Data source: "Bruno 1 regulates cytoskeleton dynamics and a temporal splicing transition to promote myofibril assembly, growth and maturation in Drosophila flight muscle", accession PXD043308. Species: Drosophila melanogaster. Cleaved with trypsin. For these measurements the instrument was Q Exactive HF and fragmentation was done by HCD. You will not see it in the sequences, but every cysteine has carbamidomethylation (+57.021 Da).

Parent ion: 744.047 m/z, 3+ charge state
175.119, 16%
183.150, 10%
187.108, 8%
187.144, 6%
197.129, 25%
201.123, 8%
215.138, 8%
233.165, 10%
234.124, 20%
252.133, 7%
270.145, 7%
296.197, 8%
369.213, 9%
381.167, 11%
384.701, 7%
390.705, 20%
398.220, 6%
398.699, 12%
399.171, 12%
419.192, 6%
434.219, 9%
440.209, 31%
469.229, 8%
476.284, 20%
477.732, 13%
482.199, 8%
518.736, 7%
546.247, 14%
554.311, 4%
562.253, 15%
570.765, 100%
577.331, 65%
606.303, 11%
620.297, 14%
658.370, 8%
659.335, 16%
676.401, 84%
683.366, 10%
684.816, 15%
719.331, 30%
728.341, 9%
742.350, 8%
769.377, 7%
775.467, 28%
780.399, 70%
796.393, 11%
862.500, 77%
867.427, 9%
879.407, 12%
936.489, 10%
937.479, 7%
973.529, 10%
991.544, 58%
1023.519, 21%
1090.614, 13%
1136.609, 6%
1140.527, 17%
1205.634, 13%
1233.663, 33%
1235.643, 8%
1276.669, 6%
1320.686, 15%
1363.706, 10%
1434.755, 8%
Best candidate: NFHFIHASADVESVVTSTIR - 99%
PTMs: none
Molecular formula: C99H152N28O31
Monoisotopic mass: 2229.1178 Da
Share of listed intensity explained: 65%
Cleavages seen: 15 of 19
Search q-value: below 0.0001
Taxon: Drosophila melanogaster
Observed mass: 2229.119 Da
Peak assignments: y1 = 175.119, internal SV = 187.108, internal VT = 201.123, a2 = 234.124, b3-H2O = 381.167, internal HFI = 398.220, b6(2+) = 398.699, b3 = 399.171, b7(2+) = 434.219, y4 = 476.284, b8(2+) = 477.732, b4 = 546.247, b10-NH3(2+) = 562.253, b10(2+) = 570.765, y5 = 577.331, b11(2+) = 620.297, b5 = 659.335, y6 = 676.401, b12(2+) = 684.816, b13-H2O(2+) = 719.331, b13(2+) = 728.341, y7 = 775.467, b6 = 796.393, y8 = 862.500, b7 = 867.427, y9-H2O = 973.529, y9 = 991.544, y10 = 1090.614, b10 = 1140.527, y11 = 1205.634, y12 = 1276.669, y13 = 1363.706, y14 = 1434.755
Further peaks fit a co-eluting peptide: ITVPTAVNLSPISGVPEEHIR [z=3] - b2 = 215.138, y6 = 780.399, y8 = 936.489, y9 = 1023.519, y10 = 1136.609, y11 = 1233.663, y12 = 1320.686